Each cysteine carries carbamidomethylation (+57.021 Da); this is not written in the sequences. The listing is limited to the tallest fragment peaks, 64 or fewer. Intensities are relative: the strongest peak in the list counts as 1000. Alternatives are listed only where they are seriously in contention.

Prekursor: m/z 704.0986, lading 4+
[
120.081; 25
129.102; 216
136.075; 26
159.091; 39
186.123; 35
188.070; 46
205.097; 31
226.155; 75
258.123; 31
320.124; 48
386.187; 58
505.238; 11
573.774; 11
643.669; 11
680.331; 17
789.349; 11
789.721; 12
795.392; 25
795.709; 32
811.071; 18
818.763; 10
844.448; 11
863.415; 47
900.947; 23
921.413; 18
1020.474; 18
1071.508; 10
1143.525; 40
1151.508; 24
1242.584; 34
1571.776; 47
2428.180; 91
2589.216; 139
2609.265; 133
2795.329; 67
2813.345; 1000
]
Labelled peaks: [(205.097, "y1 +W"), (320.124, "y2 +D"), (505.238, "y4 +GK"), (1571.776, "y13"), (2428.180, "y20"), (863.415, "y21³⁺ +C"), (226.155, "b2 +PK"), (386.187, "b3 +C"), (1143.525, "b9"), (1242.584, "b10 +V"), (2609.265, "b22"), (120.081, "immonium F"), (136.075, "immonium Y"), (159.091, "immonium W")]
Peptide call: PKCPKCDKEVYFAERVTSLGKDW
Est. probability: 0.90
Error: -0.8 ppm | Explained intensity: 28% | Backbone bonds with an ion: 7 of 22 | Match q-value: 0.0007 | Source protein: Cysteine-rich protein 1 (Crip1, P63254) | Organism: Mus musculus | Precursor neutral mass: 2812.365 Da | Order taken from the database: P1-K2, P4-E9, Y11-L19, G20-K21

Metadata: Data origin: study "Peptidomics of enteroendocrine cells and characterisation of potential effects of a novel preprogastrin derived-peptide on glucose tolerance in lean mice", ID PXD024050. The sample was prepared from Mus musculus. There was no protease digestion in this experiment. Spectra from Q Exactive.